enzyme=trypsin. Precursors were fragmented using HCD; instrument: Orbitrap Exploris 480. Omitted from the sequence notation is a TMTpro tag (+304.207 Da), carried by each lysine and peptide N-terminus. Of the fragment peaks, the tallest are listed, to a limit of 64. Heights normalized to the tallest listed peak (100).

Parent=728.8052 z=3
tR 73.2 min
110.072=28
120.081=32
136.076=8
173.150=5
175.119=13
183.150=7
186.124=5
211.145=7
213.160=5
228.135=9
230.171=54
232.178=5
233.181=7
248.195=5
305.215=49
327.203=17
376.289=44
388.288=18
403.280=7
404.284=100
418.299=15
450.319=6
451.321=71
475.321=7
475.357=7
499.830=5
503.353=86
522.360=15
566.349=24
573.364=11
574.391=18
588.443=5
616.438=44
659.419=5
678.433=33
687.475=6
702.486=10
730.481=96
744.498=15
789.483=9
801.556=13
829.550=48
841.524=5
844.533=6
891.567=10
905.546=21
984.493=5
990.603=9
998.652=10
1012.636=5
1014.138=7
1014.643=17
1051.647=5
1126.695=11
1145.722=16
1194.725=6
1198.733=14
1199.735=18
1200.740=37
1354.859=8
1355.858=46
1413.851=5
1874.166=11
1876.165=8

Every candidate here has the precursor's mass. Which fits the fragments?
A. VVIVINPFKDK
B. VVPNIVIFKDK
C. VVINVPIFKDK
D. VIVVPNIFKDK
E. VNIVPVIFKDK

Candidate C.

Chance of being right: 0.99
What each peak is: imm. F at 120.081, internal PI-CO at 183.150, internal PI at 211.145, internal VI at 213.160, internal IN at 228.135, tag ion at 305.215, internal VIN at 327.203, a1 at 376.289, b1 at 404.284, y1 at 451.321, a2 at 475.357, y3²⁺ at 499.830, b2 at 503.353, y2 at 566.349, y4²⁺ at 573.364, a3 at 588.443, b3 at 616.438, y6²⁺ at 678.433, a4 at 702.486, b4 at 730.481, a5 at 801.556, b5 at 829.550, y9²⁺ at 841.524, internal PIFKD at 905.546, y3 at 998.652, y4 at 1145.722, y6 at 1355.858